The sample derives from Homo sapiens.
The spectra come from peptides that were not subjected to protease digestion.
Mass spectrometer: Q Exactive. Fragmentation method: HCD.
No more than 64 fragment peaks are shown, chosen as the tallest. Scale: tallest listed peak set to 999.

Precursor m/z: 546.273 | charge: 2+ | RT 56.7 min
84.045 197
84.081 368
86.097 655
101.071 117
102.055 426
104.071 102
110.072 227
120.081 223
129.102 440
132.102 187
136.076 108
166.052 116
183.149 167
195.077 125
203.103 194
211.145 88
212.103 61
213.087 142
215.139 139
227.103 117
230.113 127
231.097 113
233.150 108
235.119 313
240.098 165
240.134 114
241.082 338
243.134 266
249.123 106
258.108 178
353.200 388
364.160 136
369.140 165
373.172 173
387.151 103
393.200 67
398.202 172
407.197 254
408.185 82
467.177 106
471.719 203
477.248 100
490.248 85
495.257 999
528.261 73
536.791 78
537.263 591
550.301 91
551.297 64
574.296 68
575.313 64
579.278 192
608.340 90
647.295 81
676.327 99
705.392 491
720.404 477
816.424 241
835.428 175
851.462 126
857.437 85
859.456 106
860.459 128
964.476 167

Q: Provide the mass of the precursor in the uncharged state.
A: Applying (m/z − 1.00728) × 2 yields 1090.531 Da.

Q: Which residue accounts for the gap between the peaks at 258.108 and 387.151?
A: Taking the difference yields 129.043, in agreement with glutamate (E), residue mass 129.043.

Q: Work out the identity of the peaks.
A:
84.05	Imm-E-H2O
86.10	Imm-L/I
101.07	a1
102.06	Imm-E
110.07	Imm-H
132.10	y1
183.15	internal-PL-CO
211.15	internal-PL
227.10	internal-EP
230.11	a2
235.12	internal-PH
240.10	b2-H2O
241.08	b2-NH3
243.13	y2-H2O
258.11	b2
353.20	y6(2+)
364.16	internal-PHE
369.14	b3-H2O
387.15	b3
398.20	y3
407.20	b7-H2O(2+)
467.18	b4-NH3
471.72	b8-H2O(2+)
477.25	y4-H2O
495.26	y4
537.26	precursor-H2O(2+)
574.30	internal-PLPHE
579.28	b5-H2O
608.34	y5
676.33	b6-H2O
705.39	y6
816.42	y7-H2O

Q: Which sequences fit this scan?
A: QEEPLPHEL [secure, 99%]

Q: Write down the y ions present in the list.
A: y1, y3, y4, y5 and y6.

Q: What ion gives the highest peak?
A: m/z 495.257 is identified as y4, representing the last 4 residues (PHEL), charge 1+.